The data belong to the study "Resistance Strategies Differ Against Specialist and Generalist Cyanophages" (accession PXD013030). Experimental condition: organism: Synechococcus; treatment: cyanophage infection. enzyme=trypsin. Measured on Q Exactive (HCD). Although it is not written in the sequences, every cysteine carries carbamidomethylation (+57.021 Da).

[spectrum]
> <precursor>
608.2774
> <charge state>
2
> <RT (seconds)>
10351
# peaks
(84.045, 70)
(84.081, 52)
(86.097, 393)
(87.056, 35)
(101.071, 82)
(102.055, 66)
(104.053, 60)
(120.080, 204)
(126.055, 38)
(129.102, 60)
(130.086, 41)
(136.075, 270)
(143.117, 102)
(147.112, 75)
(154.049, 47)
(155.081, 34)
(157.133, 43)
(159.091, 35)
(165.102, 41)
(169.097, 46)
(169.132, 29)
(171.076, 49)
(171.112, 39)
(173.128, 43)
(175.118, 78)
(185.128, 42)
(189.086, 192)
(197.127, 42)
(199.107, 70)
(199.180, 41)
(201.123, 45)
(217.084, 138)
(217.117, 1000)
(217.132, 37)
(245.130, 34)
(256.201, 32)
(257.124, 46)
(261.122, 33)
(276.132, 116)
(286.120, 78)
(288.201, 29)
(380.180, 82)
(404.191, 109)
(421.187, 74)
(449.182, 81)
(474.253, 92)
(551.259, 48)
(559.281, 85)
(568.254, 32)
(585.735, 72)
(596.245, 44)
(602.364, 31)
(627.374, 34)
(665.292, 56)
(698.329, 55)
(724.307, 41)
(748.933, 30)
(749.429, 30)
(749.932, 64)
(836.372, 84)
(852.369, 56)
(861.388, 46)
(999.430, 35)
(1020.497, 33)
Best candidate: FQQFPGMYPT 0.99
Theoretical neutral mass: 1214.5430 Da | Mass error: -2.3 ppm | Bond coverage: 5 of 9 | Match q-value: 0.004 | Observed mass: 1214.540 Da | Termini: one end was not made by the enzyme
Interpreted peaks: 217.117 -> y2, 380.180 -> y3, 665.292 -> y6, 276.132 -> b2, 404.191 -> b3, 551.259 -> b4, 836.372 -> b7, 999.430 -> b8, 102.055 -> y1-H2O, 199.107 -> y2-H2O, 155.081 -> PG internal, 257.124 -> QQ internal, 261.122 -> YP internal, 286.120 -> PGM internal, 449.182 -> PGMY internal, 84.045 -> Imm-Q-NH3, 101.071 -> Imm-Q, 104.053 -> Imm-M, 120.080 -> Imm-F, 136.075 -> Imm-Y